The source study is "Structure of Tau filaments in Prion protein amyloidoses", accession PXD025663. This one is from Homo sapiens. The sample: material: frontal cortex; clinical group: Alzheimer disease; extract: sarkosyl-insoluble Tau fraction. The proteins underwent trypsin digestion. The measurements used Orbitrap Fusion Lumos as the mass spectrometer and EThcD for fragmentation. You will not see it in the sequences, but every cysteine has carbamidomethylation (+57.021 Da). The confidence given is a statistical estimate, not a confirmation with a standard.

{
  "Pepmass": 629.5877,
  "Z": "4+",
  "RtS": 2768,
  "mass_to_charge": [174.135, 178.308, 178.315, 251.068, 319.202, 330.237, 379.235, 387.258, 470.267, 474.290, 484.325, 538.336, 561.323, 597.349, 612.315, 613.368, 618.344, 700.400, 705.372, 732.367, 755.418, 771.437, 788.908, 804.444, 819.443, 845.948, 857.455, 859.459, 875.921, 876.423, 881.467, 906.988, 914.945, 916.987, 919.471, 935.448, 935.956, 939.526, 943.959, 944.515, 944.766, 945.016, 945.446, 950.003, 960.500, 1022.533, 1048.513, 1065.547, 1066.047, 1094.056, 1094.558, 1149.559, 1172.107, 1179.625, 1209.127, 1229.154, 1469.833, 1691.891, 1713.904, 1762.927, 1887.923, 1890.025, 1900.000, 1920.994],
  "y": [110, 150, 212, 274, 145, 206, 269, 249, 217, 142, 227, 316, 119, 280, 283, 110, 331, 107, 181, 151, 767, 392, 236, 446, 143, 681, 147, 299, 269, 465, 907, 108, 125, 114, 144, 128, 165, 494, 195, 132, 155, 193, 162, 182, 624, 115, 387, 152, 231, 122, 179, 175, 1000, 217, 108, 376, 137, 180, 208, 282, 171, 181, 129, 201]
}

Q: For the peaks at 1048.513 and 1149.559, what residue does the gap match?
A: Here the gap is 101.046, a match for threonine (T) with its residue mass of 101.048.

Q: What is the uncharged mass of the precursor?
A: 2514.322 Da, obtained as 4 × (m/z − 1.00728).

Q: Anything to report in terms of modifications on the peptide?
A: None to report.

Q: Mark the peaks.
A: y4 at 484.325, y5 at 613.368, y6 at 700.400, y7 at 771.437, y9 at 939.526, y9^2+ at 470.267, z5 at 597.349, z7 at 755.418, z18^2+ at 950.003, z21^2+ at 1065.547, z22^2+ at 1094.056, z23^2+ at 1172.107, b14^2+ at 732.367, b15^2+ at 788.908, c1 at 174.135, c2 at 330.237, c3 at 387.258, c4 at 474.290, c5 at 561.323, c6 at 618.344, c7 at 705.372, c8 at 804.444, c9 at 919.471, c10 at 1048.513, c11 at 1149.559, c16^2+ at 845.948, c17^2+ at 881.467, c18^2+ at 916.987, c19^2+ at 960.500, c23^2+ at 1179.625, z14+1 at 1469.833, z16+1 at 1713.904, z18+1 at 1900.000, z21^2+ 13C at 1066.047, z22^2+ 13C at 1094.558

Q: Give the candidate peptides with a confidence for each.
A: RRGSSGSVDETLFALPAASEPVIR
Assignment confidence: near certain, 99%

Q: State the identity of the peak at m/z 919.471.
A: The annotation at m/z 919.471 is c9, which stands for the first 9 residues (RRGSSGSVD), charge 1+.

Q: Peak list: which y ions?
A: y4, y5, y6, y7 and y9.

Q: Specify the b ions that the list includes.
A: b14 and b15.

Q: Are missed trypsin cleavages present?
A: n = 2; after R1 and R2.